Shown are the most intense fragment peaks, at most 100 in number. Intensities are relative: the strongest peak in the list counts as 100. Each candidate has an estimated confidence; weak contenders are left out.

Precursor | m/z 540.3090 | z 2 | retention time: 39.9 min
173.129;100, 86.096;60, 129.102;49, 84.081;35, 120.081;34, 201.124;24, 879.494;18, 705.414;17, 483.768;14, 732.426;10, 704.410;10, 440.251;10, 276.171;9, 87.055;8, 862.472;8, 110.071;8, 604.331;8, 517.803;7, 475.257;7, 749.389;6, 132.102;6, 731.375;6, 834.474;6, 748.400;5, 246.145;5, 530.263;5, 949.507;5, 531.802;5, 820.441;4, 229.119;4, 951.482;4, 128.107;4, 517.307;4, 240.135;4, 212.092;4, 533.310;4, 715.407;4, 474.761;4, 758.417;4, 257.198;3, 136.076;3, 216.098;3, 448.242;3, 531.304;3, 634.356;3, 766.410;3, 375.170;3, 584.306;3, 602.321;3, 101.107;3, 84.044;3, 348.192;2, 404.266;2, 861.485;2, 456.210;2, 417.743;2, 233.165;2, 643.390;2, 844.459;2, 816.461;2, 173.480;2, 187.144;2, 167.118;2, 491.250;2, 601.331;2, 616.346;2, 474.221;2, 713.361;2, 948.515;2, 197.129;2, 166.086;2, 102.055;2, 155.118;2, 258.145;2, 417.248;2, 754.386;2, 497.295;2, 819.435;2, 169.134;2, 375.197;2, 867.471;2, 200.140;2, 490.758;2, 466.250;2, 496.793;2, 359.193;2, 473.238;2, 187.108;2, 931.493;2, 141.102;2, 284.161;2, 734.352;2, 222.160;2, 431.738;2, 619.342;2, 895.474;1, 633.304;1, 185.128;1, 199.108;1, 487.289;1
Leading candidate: SLFKKETNI
Assignment confidence: 99%
Modifications: none
Chemical formula: C49H82N12O15
Calculated monoisotopic mass: 1078.6023 Da
Explained intensity: 62%
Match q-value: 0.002
Protein match: Selenocysteine-specific elongation factor (EEFSEC, P57772)
Position in protein: 492-500
Observed mass: 1078.603 Da
Ions assigned: {"84.044": "Imm-E-H2O", "84.081": "Imm-K-NH3", "86.096": "Imm-L/I", "87.055": "Imm-N", "101.107": "Imm-K", "102.055": "Imm-E", "120.081": "Imm-F", "132.102": "y1", "173.129": "a2", "201.124": "b2", "216.098": "TN internal", "229.119": "y2-NH3", "240.135": "KE-H2O internal", "246.145": "y2", "257.198": "KK internal", "258.145": "KE internal", "276.171": "FK internal", "348.192": "b3", "359.193": "KET internal", "404.266": "FKK internal", "417.743": "b7++", "431.738": "y7-NH3++", "440.251": "y7++", "466.250": "b8-NH3++", "473.238": "KETN internal", "474.761": "b8++", "487.289": "KKET internal", "496.793": "y8++", "497.295": "y8++ iso1", "531.304": "prec-H2O++", "531.802": "prec-NH3++", "533.310": "FKKE internal", "604.331": "y5", "732.426": "y6", "816.461": "b7-H2O", "834.474": "b7", "861.485": "y7-H2O", "862.472": "y7-NH3", "879.494": "y7", "931.493": "b8-NH3", "948.515": "b8"}

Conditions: Biological source: Homo sapiens. Sample conditions: run type: fraction series; strain: SK-N-MC expressing HLA-A*02:01; material: cells; health: Ewing sarcoma; treatment: interferon gamma; dose: 100 IU/mL; time: 24 h; extract: HLA class I peptides (bb7.2 immunoprecipitation); fraction: 7. Sample preparation did not include digestion with a protease. Spectra were acquired by HCD fragmentation; the instrument was Orbitrap Fusion.